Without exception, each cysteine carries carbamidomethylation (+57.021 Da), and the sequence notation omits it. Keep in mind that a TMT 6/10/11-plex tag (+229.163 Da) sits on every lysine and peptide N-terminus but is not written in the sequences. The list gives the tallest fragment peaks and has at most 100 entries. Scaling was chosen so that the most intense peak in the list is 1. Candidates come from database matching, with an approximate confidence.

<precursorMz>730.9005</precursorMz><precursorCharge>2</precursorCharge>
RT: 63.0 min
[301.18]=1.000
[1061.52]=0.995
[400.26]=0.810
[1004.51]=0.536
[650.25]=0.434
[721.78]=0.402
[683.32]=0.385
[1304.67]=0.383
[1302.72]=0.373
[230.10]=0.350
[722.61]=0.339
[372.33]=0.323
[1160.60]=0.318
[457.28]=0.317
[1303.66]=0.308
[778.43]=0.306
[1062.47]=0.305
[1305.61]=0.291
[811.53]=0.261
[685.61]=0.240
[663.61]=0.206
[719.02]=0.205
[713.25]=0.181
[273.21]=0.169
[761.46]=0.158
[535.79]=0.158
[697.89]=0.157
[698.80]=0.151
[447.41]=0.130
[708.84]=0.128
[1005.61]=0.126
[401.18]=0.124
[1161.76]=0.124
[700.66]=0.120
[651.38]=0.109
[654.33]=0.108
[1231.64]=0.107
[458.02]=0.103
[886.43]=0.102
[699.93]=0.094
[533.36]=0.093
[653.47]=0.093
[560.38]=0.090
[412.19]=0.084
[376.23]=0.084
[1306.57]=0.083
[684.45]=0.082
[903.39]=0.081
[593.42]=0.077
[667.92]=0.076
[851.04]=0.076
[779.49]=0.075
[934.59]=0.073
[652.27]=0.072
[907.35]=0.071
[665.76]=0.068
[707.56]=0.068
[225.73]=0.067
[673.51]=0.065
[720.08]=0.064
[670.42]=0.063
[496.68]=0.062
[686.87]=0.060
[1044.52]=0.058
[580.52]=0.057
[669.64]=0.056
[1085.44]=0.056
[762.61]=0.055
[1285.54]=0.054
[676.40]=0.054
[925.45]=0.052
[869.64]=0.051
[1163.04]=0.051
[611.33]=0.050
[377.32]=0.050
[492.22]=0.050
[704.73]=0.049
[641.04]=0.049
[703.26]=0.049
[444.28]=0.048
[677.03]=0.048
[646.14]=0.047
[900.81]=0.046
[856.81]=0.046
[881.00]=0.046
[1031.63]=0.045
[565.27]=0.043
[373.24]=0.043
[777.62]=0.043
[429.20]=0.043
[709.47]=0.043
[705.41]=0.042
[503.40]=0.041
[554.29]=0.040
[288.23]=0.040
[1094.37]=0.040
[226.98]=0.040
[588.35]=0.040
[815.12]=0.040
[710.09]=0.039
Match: AVGPEQGGCK - confident
Elemental formula: C56[13C]8H107N15[15N]2O19S; Monoisotopic mass: 1459.7859 Da; Explained intensity: 53%; From protein: Cation-independent mannose-6-phosphate receptor (IGF2R, P11717); Termini: one end was not made by the enzyme
Ion assignments: 376.23 (y1) | 593.42 (y3) | 650.25 (y4) | 778.43 (y5) | 1004.51 (y7) | 1061.52 (y8) | 1160.60 (y9) | 301.18 (b1) | 400.26 (b2) | 457.28 (b3) | 554.29 (b4) | 683.32 (b5) | 811.53 (b6) | 925.45 (b8) | 1085.44 (b9) | 761.46 (y5-NH3) | 1044.52 (y8-NH3) | 273.21 (a1) | 372.33 (a2) | 429.20 (a3) | 721.78 (parent-H2O^2) | 401.18 (b2 13C) | 651.38 (y4 13C) | 684.45 (b5 13C) | 762.61 (y5-NH3 13C) | 779.49 (y5 13C) | 1005.61 (y7 13C) | 1062.47 (y8 13C) | 1161.76 (y9 13C)

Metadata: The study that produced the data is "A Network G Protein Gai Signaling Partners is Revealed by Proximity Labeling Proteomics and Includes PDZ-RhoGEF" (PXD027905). The sample material stems from Homo sapiens. Peptides were produced with trypsin as the protease. Fragmentation by CID; spectra measured on Orbitrap Fusion. Fragment masses are of low resolution, good to about 0.5 m/z.